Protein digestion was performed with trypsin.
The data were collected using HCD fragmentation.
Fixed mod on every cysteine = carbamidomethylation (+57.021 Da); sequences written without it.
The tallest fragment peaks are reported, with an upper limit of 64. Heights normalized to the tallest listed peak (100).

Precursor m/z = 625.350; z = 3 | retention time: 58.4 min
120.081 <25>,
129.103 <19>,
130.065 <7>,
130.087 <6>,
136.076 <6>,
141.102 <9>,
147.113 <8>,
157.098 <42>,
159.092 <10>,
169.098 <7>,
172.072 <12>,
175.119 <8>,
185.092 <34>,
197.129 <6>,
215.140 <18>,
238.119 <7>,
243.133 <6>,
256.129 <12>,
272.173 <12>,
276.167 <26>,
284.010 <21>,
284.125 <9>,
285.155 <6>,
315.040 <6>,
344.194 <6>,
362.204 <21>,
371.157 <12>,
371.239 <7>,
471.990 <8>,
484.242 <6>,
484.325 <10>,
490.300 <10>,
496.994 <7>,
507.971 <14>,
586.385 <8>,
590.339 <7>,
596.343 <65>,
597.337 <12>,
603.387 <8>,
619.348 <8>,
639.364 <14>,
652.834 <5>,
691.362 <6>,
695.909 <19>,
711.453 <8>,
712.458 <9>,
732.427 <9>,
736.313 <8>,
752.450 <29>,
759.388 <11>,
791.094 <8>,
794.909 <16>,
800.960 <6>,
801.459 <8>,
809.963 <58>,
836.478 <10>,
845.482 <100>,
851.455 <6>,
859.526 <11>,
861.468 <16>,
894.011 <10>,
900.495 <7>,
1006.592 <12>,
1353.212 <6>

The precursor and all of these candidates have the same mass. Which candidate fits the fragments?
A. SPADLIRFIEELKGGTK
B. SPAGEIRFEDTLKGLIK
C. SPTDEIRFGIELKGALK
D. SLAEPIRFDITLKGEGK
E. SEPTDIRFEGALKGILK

Answer: A (SPADLIRFIEELKGGTK). Per candidate, the matched b and y ions number 17 for A, 6 for B, 4 for C, 3 for D and 2 for E.

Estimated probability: 0.99
Fragment ions:
- y1, 147.113
- y4, 362.204
- y5, 490.300
- y6, 603.387
- y7, 732.427
- y8, 861.468
- y11++, 639.364
- y12++, 695.909
- y13++, 752.450
- y14++, 809.963
- y15++, 845.482
- y16++, 894.011
- y16+++, 596.343
- b2, 185.092
- b3, 256.129
- b4, 371.157
- b5, 484.242
- b8, 900.495
- y1-H2O, 129.103
- y1-NH3, 130.087
- y4-H2O, 344.194
- y14-H2O++, 800.960
- y15-H2O++, 836.478
- b3-H2O, 238.119
- a2, 157.098
- p-H2O+++, 619.348
- internal PA-CO, 141.102
- internal PA, 169.098
- internal IE-CO, 215.140
- internal IE, 243.133
- internal PAD, 284.125
- F immonium, 120.081
- y14-H2O++ isotope, 801.459